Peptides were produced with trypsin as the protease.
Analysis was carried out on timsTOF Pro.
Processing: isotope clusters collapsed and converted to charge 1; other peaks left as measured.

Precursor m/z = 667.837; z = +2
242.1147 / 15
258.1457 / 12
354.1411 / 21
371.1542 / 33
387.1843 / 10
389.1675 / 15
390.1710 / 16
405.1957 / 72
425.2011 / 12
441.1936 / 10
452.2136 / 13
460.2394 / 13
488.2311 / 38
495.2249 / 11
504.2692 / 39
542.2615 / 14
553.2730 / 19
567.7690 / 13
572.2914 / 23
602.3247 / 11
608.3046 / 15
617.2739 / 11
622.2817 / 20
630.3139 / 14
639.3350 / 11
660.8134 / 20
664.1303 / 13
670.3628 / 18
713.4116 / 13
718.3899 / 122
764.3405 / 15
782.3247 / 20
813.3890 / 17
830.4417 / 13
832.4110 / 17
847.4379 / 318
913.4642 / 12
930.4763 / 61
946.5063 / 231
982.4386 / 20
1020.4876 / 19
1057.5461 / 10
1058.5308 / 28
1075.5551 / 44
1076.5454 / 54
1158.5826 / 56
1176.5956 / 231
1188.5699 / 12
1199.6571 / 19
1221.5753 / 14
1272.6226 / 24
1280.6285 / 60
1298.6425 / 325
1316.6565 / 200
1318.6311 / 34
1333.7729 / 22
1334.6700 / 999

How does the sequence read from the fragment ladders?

Precursor: m/z 667.837; charge: 2+; neutral mass: 1333.659 Da.

y series, read from the C-terminus, starting from water plus a proton (19.018):
y? 405.1957: +386.1779 = an unresolved gap
y? 504.2692: +99.0735 = V
y? 718.3899: +214.1207 = possibly L/I + T (order not shown)
y? 847.4379: +129.0480 = E
y? 946.5063: +99.0684 = V
y? 1075.5551: +129.0488 = E
y? 1176.5956: +101.0405 = T
Delta mass, final y ion to intact peptide (MH+): 158.07 = possibly A + S, or G + T (order not shown)

In the b series, reading runs from the N-terminus and begins at a proton (1.007):
b? 389.1675: +388.1602 = an unresolved gap
b? 488.2311: +99.0636 = V
b? 617.2739: +129.0428 = E
b? 930.4763: +313.2024 = an unresolved gap
b? 1188.5699: +258.0936 = a gap consistent with E + E
Going from the last b ion to the whole peptide (MH+ minus water): 128.09 = K

Together the steps give {158.07}TEVE{214.1207}V{258.0936}K, with each open stretch written as its mass.

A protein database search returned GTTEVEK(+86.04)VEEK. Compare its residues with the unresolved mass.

158.07 Da is GT, whose residues add up to 158.069.
214.1207 Da is K(+86.04), whose residues add up to 214.132.
258.0936 Da is EE, whose residues add up to 258.085.
Peptide mass: 1333.661 Da (calculated).

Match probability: 90%
Annotation: 242.1147 [b(3)-H2O], 258.1457 [y(2)-H2O], 371.1542 [b(4)-H2O], 387.1843 [y(3)-H2O], 389.1675 [b(4)], 405.1957 [y(3)], 460.2394 [a(5)], 488.2311 [b(5)], 504.2692 [y(4)], 572.2914 [internal EVEK(+86.04)], 617.2739 [b(6)], 630.3139 [y(10)-H2O^2+], 639.3350 [y(10)^2+], 718.3899 [y(5)], 813.3890 [b(7)-H2O], 847.4379 [y(6)], 913.4642 [b(8)-NH3], 930.4763 [b(8)], 946.5063 [y(7)], 1057.5461 [y(8)-H2O], 1058.5308 [y(8)-NH3], 1075.5551 [y(8)], 1158.5826 [y(9)-H2O], 1176.5956 [y(9)], 1188.5699 [b(10)], 1334.6700 [precursor]